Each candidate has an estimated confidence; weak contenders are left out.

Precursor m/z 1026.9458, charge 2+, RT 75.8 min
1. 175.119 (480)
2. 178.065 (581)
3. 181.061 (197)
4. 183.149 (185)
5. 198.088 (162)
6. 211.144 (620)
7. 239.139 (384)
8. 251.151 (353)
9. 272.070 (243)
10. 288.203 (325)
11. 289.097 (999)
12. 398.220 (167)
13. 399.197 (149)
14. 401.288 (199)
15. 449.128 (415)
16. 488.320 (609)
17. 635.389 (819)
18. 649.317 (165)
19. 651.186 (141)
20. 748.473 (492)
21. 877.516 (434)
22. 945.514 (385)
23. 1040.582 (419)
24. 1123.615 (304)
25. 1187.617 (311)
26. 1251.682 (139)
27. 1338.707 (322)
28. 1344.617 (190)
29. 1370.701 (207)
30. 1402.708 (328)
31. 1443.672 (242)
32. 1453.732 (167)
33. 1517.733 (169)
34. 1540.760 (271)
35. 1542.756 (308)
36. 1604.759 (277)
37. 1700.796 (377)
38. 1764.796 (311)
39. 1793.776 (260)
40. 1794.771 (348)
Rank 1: C[Carbamidomethyl]QC[Carbamidomethyl]SDSQM[Oxidation]YEIFSIIR
Confidence in the match: confident
Not ruled out: nothing close
Modified residues: carbamidomethylation on C1, carbamidomethylation on C3 and oxidation on M8
Formula: C85H133N23O30S3
Error: +1.0 ppm
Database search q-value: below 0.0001
Species: Homo sapiens
Neutral mass: 2051.877 Da
Order not fixed by the main ion series: C1-Q2, S6-Q7
Assignments: y1+ (175.119), b2-NH3+ (272.070), y2+ (288.203), b2+ (289.097), y3+ (401.288), b3+ (449.128), y4+ (488.320), y5+ (635.389), b5+ (651.186), y6+ (748.473), y7+ (877.516), y8+ (1040.582), y9-CH4SO+ (1123.615), y9+ (1187.617), y10-CH4SO+ (1251.682), y11-CH4SO+ (1338.707), y11+ (1402.708), y12-CH4SO+ (1453.732), y12+ (1517.733), y13-CH4SO+ (1540.760), y13+ (1604.759), y14-CH4SO+ (1700.796), y14+ (1764.796)
Probable co-eluting peptide: GAQAAIVVYDITNEESFAR [z=2] - b5+ (399.197), y11+ (1344.617), y12+ (1443.672), y13+ (1542.756)

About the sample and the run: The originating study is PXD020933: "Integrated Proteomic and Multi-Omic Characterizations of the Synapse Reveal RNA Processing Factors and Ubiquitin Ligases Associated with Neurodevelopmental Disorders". The study covers Homo sapiens and Mus musculus. Peptides were produced with trypsin as the protease. Note that the data were acquired on Q Exactive with HCD fragmentation.